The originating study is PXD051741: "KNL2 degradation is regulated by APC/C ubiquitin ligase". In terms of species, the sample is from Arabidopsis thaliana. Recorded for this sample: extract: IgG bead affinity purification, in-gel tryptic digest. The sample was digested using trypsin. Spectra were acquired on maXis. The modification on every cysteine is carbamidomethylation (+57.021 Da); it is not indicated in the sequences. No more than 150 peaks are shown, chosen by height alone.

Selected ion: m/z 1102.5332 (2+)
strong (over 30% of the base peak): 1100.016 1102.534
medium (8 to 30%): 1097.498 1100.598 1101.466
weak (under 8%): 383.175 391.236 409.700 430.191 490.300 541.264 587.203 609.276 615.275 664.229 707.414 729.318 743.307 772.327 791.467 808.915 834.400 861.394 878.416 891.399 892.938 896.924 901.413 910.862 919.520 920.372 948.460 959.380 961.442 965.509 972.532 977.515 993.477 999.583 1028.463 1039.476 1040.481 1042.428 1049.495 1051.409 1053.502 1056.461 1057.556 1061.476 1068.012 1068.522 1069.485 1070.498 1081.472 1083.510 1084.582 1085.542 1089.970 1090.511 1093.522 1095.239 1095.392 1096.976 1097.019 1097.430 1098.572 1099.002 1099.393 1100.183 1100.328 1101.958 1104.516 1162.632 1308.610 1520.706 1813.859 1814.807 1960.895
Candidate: GAASEAQNGGAENQQSTIVFPK
Confidence: possible, 60%
Fragment annotation:
- 391.24: y3
- 490.30: y4
- 791.47: y7
- 919.52: y8
- 615.28: b7
- 729.32: b8
- 1813.86: b19
- 1960.90: b20
- 1093.52: prec-H2O²⁺
- 1102.53: prec²⁺